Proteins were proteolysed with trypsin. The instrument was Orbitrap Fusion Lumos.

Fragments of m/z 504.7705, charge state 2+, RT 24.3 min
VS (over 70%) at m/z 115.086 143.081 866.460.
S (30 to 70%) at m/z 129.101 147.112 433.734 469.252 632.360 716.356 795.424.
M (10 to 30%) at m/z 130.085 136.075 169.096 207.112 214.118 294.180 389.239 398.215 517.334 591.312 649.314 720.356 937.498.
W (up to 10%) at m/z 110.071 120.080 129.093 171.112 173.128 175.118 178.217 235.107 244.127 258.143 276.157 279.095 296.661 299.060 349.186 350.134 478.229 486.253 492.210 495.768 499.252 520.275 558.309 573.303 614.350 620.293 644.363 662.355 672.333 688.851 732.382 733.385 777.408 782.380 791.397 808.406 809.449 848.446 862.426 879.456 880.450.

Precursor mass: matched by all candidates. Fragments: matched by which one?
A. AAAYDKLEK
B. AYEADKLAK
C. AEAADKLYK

The answer is A.

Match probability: 99%
Peak identities:
866.46,y7
115.09,a2
143.08,b2
433.73,y7(2+)
795.42,y6
632.36,y5
129.10,y1-18
469.25,y8(2+)
716.36,b7-17
147.11,y1
214.12,b3
517.33,y4
398.22,y6(2+)
136.08,Imm-Y
130.09,y1-17
207.11,AY-28 internal
937.50,y8
389.24,y3
862.43,b8
244.13,DK internal
258.14,y2-18
276.16,y2
733.39,b7
520.28,YDKL internal
848.45,y7-18
350.13,AYD internal
478.23,AYDK internal
235.11,AY internal
614.35,y5-18
777.41,y6-18
495.77,precursor-18(2+)
486.25,DKLE internal
492.21,b5
279.10,YD internal